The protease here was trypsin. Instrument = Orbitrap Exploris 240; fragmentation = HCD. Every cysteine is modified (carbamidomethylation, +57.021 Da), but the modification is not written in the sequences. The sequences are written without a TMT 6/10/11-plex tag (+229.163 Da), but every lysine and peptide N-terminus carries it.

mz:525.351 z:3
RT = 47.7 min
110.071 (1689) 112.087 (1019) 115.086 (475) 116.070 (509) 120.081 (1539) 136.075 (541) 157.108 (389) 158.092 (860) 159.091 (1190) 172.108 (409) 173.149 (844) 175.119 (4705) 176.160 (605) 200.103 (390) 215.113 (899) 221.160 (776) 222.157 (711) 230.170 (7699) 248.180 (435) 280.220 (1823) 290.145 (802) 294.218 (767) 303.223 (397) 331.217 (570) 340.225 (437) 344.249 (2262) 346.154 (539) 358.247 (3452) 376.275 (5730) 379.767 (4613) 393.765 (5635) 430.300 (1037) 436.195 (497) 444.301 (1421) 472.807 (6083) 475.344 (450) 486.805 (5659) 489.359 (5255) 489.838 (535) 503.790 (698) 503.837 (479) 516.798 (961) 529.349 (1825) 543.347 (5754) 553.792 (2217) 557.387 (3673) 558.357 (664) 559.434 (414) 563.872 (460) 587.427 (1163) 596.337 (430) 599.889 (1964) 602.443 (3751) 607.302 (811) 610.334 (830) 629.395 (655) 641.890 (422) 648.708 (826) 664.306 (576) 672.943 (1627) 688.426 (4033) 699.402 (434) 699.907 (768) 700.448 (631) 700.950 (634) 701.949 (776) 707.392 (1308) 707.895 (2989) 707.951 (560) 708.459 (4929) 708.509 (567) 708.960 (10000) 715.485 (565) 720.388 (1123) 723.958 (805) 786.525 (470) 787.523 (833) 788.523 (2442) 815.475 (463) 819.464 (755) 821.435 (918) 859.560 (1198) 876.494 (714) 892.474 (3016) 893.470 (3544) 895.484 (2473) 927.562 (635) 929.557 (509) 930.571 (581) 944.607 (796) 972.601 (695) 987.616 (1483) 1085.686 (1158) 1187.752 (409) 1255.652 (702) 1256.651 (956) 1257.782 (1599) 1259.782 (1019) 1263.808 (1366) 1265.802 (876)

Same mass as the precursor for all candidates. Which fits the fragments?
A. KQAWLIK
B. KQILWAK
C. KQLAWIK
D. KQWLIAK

The answer is A, KQAWLIK. How many b and y ions match? 17 for A, 8 for B, 11 for C and 8 for D.

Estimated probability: 0.99
Peak labels:
230.17,intact tag
543.35,b5++
376.28,y1+
486.81,b4++
393.77,b3++
489.36,y2+
602.44,y3+
358.25,b2++
788.52,y4+
599.89,b6++
987.62,y6+
859.56,y5+
159.09,immonium W
587.43,b1+
1085.69,b5+
787.52,precursor++
944.61,a4+
294.22,b1++
972.60,b4+
715.49,b2+
786.53,b3+
559.43,a1+
Probable second peptide in the scan: TILMMGR/2 at m/z 525.80, with y1+ 175.12, b2+ 444.30, b3+ 557.39, y5+ 607.30, b4+ 688.43, y6+ 720.39, b5+ 819.46